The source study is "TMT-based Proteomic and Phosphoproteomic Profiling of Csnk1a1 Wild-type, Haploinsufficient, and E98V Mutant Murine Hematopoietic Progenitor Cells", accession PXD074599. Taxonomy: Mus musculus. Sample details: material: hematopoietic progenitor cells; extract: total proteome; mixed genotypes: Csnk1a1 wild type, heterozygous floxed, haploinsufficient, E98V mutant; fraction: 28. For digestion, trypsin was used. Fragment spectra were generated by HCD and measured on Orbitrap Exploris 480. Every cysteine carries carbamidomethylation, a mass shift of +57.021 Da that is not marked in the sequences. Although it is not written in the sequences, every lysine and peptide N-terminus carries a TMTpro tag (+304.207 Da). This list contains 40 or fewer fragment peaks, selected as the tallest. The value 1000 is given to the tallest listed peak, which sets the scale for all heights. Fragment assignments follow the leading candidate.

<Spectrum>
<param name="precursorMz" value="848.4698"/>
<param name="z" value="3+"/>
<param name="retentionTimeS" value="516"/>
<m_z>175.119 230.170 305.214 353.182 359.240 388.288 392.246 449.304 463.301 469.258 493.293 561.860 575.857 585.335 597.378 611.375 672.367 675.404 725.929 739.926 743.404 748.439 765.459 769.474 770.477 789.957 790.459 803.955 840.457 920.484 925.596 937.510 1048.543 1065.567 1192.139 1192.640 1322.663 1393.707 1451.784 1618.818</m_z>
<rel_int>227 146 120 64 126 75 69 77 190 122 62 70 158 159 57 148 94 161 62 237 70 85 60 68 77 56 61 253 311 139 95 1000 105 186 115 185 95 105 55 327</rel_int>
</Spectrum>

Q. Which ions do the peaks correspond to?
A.
175.119 → y1+
359.240 → y3+
585.335 → y5+
672.367 → y6+
743.404 → y7+
840.457 → y8+
937.510 → y9+
469.258 → y9++
1065.567 → y10+
1322.663 → y12+
1393.707 → y13+
1618.818 → y15+
392.246 → b1+
493.293 → b2+
925.596 → b3+
463.301 → b3++
575.857 → b5++
611.375 → b6++
675.404 → b7++
739.926 → b8++
803.955 → b9++
920.484 → y9-NH3+
1048.543 → y10-NH3+
353.182 → int(PPAS)
305.214 → tag ion

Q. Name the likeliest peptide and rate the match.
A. STKPQAQEQPPASPEALR
ID confidence: firm, 99%
Runners-up: -

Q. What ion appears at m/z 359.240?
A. m/z 359.240 = y3+; the last 3 residues (ALR), charge 1+.

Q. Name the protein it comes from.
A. Proline dehydrogenase 1, mitochondrial (Prodh, Q9WU79), residues 20 to 37.